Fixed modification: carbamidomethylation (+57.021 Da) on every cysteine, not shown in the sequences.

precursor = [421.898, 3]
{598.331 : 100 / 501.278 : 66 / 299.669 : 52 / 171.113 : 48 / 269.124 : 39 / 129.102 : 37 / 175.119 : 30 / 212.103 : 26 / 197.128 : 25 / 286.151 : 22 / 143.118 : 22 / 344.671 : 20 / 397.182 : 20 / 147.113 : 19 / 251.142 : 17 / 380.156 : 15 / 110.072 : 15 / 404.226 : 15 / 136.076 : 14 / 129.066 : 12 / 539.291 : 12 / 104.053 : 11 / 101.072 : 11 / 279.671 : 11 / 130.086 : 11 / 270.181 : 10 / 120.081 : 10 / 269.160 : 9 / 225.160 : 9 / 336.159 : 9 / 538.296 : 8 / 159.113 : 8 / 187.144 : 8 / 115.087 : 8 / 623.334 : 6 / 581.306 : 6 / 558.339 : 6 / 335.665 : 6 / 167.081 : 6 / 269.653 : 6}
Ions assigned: 175.119 [y1] | 404.226 [y4] | 501.278 [y5] | 251.142 [y5^2] | 598.331 [y6] | 299.669 [y6^2] | 171.113 [b2] | 270.181 [b3] | 538.296 [b6] | 581.306 [y6-NH3] | 143.118 [a2] | 197.128 [int VP] | 212.103 [int PN] | 269.124 [int PNG] | 397.182 [int PNGQ] | 101.072 [imm Q]
Candidate sequences:
- VAVPNGQPPSAAR 99%
Modified residues: none | Monoisotopic mass: 1262.6731 Da | Intensity explained: 63% | Cleavages seen: 7 of 12 | From protein: Trinucleotide repeat-containing gene 6B protein (TNRC6B, Q9UPQ9) | Location: 73-85 | Measured neutral mass: 1262.672 Da

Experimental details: Species of origin: Homo sapiens. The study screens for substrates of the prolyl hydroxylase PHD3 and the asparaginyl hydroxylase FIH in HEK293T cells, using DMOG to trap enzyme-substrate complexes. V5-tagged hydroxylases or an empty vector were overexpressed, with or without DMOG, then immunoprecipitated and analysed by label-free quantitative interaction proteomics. Conditions of this sample: strain: HEK293T; medium: DMEM with 10% fetal calf serum and 2 mM glutamine; method: Q Exactive, HCD, label-free. Enzyme: trypsin. Which fragmentation method? HCD.